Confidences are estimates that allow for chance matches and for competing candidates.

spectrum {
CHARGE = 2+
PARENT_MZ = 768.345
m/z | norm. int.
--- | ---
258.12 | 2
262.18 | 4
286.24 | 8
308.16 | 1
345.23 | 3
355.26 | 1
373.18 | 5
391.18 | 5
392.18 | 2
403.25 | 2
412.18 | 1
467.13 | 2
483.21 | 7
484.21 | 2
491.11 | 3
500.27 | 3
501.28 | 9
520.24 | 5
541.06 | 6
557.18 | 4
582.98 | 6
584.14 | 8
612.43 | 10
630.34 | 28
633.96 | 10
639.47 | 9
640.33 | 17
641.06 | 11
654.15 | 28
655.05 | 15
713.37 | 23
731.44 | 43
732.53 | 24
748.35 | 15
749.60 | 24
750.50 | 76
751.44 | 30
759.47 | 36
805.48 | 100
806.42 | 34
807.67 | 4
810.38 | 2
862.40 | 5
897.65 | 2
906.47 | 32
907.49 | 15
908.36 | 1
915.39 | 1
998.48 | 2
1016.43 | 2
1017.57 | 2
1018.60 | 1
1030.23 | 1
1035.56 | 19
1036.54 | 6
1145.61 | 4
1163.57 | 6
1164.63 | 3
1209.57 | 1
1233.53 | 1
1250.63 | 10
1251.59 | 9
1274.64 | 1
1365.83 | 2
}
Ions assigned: 262.18 y2 +SR; 391.18 y3 +E; 520.24 y4 +E; 805.48 y7 +PST; 403.25 y7++; 906.47 y8 +T; 1035.56 y9 +E; 1163.57 y10 +Q; 1250.63 y11 +S; 286.24 b2 +[Carbamidomethyl]-LD; 501.28 b4 +SQ; 630.34 b5 +E; 731.44 b6 +T; 1274.64 b11; 355.26 b3-H2O; 483.21 b4-H2O; 612.43 b5-H2O; 713.37 b6-H2O; 810.38 b7-H2O; 998.48 b9-H2O; 345.23 a3; 759.47 parent-H2O++; 392.18 y3 13C; 732.53 b6 13C; 806.42 y7 13C; 907.49 y8 13C; 1036.54 y9 13C; 1164.63 y10 13C; 1251.59 y11 13C
Proposed sequence: [Carbamidomethyl]-LDSQETPSTEESR
Estimated confidence: fair
Also possible: LD[Carbamidomethyl]SQETPSTEESR, speculative
Positional isomers that this scan does not fully resolve.
Source protein: SWI/SNF complex subunit SWI3 (SWI3, P32591); Neutral mass: 1534.675 Da

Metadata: Organism of origin: Saccharomyces cerevisiae. Conditions of this sample: material: Snf2-GFP affinity purification; extract: GFP nanobody pull-down, in-gel trypsin digest. The proteins were cleaved with trypsin. Source instrument: Orbitrap Fusion. Fragments were measured at unit resolution, so match them within 0.5 m/z.